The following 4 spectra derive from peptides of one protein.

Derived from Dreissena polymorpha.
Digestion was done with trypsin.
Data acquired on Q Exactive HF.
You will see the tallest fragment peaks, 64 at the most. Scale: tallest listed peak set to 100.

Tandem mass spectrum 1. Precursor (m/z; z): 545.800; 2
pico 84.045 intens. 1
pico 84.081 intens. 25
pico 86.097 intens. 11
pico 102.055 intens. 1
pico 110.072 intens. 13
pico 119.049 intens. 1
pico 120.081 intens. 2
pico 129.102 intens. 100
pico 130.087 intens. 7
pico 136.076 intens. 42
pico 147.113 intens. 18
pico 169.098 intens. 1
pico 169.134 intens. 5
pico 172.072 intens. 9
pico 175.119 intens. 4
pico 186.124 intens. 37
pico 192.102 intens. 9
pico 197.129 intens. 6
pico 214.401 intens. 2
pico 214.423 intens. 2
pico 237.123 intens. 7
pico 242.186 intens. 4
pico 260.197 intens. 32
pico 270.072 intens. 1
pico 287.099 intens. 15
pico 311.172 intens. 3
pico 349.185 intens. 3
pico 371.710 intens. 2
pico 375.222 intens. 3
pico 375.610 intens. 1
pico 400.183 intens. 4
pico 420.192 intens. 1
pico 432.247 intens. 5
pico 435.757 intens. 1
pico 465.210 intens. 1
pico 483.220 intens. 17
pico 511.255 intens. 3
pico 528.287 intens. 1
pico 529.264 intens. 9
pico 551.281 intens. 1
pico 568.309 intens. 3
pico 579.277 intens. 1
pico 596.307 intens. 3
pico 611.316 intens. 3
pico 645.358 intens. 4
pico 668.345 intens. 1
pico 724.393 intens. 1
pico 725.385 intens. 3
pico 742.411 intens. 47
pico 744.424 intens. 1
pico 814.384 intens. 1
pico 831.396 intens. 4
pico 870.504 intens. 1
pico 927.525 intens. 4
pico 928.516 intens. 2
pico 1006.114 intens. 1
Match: YGKPVNGDLK, probability 99%
Marked peaks: 84.08 immonium K-NH3, 86.10 immonium L/I, 129.10 y1-H2O, 130.09 y1-NH3, 136.08 immonium Y, 147.11 y1, 169.13 internal-PV-CO, 172.07 internal-NG, 186.12 internal-GK, 197.13 internal-PV, 242.19 y2-H2O, 260.20 y2, 287.10 internal-NGD, 311.17 internal-PVN, 349.19 b3, 371.71 y7²⁺, 375.22 y3, 400.18 internal-NGDL, 432.25 y4, 435.76 y8²⁺, 483.22 internal-PVNGD, 528.29 b5-NH3, 529.26 y5-NH3, 596.31 internal-PVNGDL, 645.36 y6, 724.39 y7-H2O, 725.39 y7-NH3, 742.41 y7, 831.40 b8, 870.50 y8, 927.53 y9

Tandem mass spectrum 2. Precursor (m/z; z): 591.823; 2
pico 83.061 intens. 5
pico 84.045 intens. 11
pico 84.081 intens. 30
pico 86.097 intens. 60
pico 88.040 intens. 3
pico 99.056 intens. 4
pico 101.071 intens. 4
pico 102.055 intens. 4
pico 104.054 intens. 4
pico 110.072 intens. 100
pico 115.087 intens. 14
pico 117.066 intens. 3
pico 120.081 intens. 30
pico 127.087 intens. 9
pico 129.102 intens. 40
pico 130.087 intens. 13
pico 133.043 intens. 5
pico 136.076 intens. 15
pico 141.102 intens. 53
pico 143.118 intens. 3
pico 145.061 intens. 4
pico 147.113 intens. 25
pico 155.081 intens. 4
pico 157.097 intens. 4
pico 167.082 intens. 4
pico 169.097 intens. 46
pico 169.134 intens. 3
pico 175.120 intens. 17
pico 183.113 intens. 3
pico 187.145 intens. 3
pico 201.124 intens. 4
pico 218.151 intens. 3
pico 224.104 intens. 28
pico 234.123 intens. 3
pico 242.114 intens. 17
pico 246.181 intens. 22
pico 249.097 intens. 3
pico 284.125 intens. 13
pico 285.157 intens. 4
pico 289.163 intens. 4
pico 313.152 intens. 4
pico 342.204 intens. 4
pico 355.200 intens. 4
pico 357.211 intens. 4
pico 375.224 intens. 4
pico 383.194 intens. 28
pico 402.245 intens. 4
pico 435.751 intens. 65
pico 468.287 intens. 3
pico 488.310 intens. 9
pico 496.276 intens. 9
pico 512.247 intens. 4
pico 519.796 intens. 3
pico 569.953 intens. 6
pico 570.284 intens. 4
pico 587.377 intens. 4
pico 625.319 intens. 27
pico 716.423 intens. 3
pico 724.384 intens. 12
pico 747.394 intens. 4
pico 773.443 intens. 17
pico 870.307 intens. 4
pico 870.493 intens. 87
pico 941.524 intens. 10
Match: GSPAPGEVIEVK, probability 99%
Marked peaks: 84.05 immonium E-H2O, 84.08 immonium K-NH3, 86.10 immonium L/I, 102.06 immonium E, 117.07 a2, 127.09 internal-PG-CO, 129.10 y1-H2O, 130.09 y1-NH3, 141.10 internal-PA-CO, 145.06 b2, 147.11 y1, 155.08 internal-PG, 169.10 internal-PA, 224.10 b3-H2O, 242.11 b3, 246.18 y2, 284.13 internal-PGE, 285.16 a4, 313.15 b4, 342.20 internal-EVI, 357.21 y3-H2O, 375.22 y3, 383.19 internal-PGEV, 435.75 y8²⁺, 488.31 y4, 496.28 internal-PGEVI, 519.80 y10²⁺, 587.38 y5, 625.32 internal-PGEVIE, 716.42 y6, 773.44 y7, 870.49 y8, 941.52 y9

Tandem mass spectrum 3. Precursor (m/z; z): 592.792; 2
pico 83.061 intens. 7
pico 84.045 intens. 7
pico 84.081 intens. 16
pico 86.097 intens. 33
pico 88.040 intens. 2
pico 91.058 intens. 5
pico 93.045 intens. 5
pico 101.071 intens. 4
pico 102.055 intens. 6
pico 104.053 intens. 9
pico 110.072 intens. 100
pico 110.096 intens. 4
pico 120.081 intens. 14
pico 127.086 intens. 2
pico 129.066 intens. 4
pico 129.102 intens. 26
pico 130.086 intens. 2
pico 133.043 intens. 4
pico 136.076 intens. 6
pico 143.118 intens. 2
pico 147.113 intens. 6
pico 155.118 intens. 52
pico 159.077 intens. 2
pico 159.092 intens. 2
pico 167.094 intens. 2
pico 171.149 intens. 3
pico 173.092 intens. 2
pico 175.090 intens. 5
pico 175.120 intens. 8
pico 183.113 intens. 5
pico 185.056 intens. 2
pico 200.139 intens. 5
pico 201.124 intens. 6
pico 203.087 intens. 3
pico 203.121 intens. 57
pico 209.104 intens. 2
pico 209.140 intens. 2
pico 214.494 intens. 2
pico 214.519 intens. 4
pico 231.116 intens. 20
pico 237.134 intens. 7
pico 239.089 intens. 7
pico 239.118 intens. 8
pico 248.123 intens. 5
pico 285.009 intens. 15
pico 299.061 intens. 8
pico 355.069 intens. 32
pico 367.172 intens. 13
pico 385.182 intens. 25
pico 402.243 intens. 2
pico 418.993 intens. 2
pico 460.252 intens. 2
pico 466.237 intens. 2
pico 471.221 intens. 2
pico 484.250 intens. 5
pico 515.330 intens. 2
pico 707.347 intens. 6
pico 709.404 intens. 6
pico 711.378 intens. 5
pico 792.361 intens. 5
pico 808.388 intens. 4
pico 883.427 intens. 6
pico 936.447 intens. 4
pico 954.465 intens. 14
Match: VMAGDNLVHTQ, probability 99%
Marked peaks: 84.05 immonium Q-NH3, 86.10 immonium L/I, 88.04 immonium D, 101.07 immonium Q, 104.05 immonium M, 110.07 immonium H, 129.07 y1-H2O, 175.09 internal-MA-CO, 203.09 internal-MA, 203.12 a2, 209.14 internal-VH-CO, 231.12 b2, 237.13 internal-VH, 248.12 y2, 367.17 y3-H2O, 385.18 y3, 466.24 y4-H2O, 484.25 y4, 711.38 y6, 808.39 y7-H2O, 883.43 y8, 936.45 y9-H2O, 954.47 y9

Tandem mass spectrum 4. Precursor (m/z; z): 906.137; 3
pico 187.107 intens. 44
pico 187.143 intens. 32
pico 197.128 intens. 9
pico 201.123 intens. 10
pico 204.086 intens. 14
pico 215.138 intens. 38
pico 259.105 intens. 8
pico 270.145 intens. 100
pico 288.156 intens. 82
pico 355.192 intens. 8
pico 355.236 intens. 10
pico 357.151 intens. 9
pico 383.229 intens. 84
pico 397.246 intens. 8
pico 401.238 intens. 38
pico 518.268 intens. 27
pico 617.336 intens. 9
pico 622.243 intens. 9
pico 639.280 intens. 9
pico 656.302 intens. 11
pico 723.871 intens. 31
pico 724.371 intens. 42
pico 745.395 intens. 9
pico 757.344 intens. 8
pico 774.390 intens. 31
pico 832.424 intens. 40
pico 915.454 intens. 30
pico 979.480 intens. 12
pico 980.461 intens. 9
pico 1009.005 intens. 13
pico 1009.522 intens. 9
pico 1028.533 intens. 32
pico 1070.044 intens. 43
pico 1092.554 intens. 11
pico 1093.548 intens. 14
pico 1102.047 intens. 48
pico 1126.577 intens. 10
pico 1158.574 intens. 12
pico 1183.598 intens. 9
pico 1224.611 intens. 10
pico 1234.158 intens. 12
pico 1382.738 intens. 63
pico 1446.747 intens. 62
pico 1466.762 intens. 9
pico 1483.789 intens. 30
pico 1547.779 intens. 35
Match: SVTLLGENNQITPEKLM[Oxidation]SQVSNAAR, probability 99%
Marked peaks: 187.11 b2, 187.14 internal-TL-CO, 197.13 internal-TL-H2O, 201.12 internal-VT, 215.14 internal-TL, 270.15 b3-H2O, 288.16 b3, 357.15 internal-NNQ, 383.23 b4-H2O, 401.24 b4, 518.27 y5, 617.34 y6, 723.87 y13²⁺, 724.37 y13²⁺ iso1, 745.40 y7, 774.39 y14²⁺, 832.42 y8, 1009.01 y18²⁺, 1070.04 y20-CH4SO²⁺, 1092.55 y10, 1093.55 y10 iso1, 1102.05 y20²⁺, 1126.58 y21-CH4SO²⁺, 1158.57 y21²⁺, 1382.74 y13-CH4SO, 1446.75 y13, 1483.79 y14-CH4SO, 1547.78 y14

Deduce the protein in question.
Alpha-2-macroglobulin (DPMN_107739, A0A9D4K7I7).